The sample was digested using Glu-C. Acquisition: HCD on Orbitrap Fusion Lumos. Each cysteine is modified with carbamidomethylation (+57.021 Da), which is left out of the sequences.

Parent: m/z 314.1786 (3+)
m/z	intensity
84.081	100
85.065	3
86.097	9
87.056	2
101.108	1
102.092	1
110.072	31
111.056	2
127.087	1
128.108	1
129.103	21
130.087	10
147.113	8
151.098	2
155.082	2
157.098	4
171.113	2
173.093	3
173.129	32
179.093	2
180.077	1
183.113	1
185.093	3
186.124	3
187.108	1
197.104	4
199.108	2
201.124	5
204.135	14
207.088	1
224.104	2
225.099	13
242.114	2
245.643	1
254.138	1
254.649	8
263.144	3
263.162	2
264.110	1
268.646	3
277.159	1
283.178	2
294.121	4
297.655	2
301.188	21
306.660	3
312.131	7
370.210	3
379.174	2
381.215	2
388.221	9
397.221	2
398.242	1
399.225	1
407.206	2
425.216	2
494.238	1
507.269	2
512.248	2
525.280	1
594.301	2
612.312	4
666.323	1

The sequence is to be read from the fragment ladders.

Neutral precursor mass: 939.514 Da, from m/z 314.1786 at charge 3+.

From a start of water plus a proton (19.018), the y ions read from the C-terminal end:
y1 147.113: +128.095 = K
y2 204.135: +57.022 = G
y3 301.188: +97.053 = P
y4 388.221: +87.033 = S
y5 525.280: +137.059 = H
y6 612.312: +87.032 = S
Spacing between the final y ion and MH+: 328.21 = a stretch that the mass alone does not identify

That gives {328.21}SHSPGK; these steps do not settle the rest.

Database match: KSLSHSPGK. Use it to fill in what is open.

328.21 Da is KSL, whose residues add up to 328.211.
Calculated mass 939.514 Da; observed 939.514 Da.

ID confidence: 99%
Peak annotations: 84.081 = immonium K-NH3; 86.097 = immonium L/I; 101.108 = a1; 110.072 = immonium H; 129.103 = y1-H2O; 130.087 = y1-NH3; 147.113 = y1; 151.098 = y3++; 186.124 = y2-H2O; 187.108 = y2-NH3; 199.108 = b2-NH3; 204.135 = y2; 224.104 = internal SPG-H2O; 242.114 = internal SPG; 254.138 = y5-H2O++; 263.144 = y5++; 268.646 = b5-NH3++; 277.159 = b5++; 283.178 = y3-H2O; 294.121 = internal SHS-H2O; 297.655 = y6-H2O++; 301.188 = y3; 306.660 = y6++; 312.131 = internal SHS; 370.210 = y4-H2O; 379.174 = internal HSPG; 388.221 = y4; 398.242 = b4-H2O; 399.225 = b4-NH3; 425.216 = internal SLSH; 507.269 = y5-H2O; 525.280 = y5; 594.301 = y6-H2O; 612.312 = y6